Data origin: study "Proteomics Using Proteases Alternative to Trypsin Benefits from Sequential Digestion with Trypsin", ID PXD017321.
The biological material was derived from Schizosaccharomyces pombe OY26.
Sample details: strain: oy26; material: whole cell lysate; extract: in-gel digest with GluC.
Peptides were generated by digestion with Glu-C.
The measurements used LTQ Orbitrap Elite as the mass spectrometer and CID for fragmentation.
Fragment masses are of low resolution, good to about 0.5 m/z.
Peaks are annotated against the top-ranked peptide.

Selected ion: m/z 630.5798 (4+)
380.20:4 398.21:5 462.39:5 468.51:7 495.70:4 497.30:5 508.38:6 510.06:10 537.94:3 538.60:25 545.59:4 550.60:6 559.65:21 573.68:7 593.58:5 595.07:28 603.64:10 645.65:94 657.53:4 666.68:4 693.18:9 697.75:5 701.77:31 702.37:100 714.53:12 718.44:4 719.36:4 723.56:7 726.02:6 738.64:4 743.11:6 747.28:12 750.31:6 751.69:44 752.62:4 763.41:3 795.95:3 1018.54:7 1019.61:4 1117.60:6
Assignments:
595.07,y10(2+)
645.65,y11(2+) +T
702.37,y12(2+) +I
508.38,b4
718.44,b6 +LP
1117.60,b10
559.65,b10(2+)
666.68,b12(2+) +IT
693.18,y12-H2O(2+)
510.06,b9(2+) or y8(2+)
538.60,y9(2+) or y14-NH3(3+)
751.69,y13(2+) or b14(2+)
Likeliest peptide: KSYELPDGQVITIGNERFRAPE (confidence 90%)
PTMs: none
Mass error: +3.4 ppm
Residues the ladder does not order: K1-E4, L5-P6, D7-V10, I13-E22